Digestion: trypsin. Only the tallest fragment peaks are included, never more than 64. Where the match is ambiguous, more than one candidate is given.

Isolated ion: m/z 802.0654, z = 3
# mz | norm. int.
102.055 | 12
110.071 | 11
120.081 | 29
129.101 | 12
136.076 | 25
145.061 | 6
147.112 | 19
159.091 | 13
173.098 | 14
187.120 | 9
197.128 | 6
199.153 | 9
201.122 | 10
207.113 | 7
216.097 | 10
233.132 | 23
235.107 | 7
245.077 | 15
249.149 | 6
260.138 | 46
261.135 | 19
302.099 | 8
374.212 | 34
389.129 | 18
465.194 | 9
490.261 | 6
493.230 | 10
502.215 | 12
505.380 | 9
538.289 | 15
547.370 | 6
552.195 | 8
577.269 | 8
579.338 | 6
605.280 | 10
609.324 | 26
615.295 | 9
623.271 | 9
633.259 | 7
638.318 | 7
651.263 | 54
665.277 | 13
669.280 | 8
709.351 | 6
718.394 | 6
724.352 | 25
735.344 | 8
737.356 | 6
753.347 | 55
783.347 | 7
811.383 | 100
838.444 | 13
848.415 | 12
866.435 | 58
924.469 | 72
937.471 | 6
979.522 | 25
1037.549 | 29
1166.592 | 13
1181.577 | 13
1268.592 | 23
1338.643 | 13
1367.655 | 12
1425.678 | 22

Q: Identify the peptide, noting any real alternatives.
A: M(+15.99)IIYTDIISGDELLSDAYDLK
Est. probability: 99%

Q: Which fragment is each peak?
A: 102.055 -> Imm-E, 129.101 -> y(1)-H2O, 136.076 -> Imm-Y, 145.061 -> int(SG), 147.112 -> y(1), 197.128 -> b(2)-CH4SO, 201.122 -> int(IS), 207.113 -> int(AY-CO), 233.132 -> a(2), 235.107 -> int(AY), 245.077 -> int(DE), 261.135 -> y(4)-NH3^2, 302.099 -> int(GDE), 374.212 -> b(3), 389.129 -> int(SGDE), 493.230 -> int(IYTD), 538.289 -> y(4), 609.324 -> y(5), 638.318 -> b(5), 724.352 -> y(6), 735.344 -> b(6)-H2O, 753.347 -> b(6), 811.383 -> y(7), 838.444 -> a(7), 848.415 -> b(7)-H2O, 866.435 -> b(7), 924.469 -> y(8), 979.522 -> b(8), 1037.549 -> y(9), 1166.592 -> y(10), 1338.643 -> y(12), 1367.655 -> b(12), 1425.678 -> y(13)

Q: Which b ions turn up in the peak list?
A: b3, b5, b6, b7, b8 and b12.

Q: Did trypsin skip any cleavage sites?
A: None.

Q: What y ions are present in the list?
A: y1, y4, y5, y6, y7, y8, y9, y10, y12 and y13.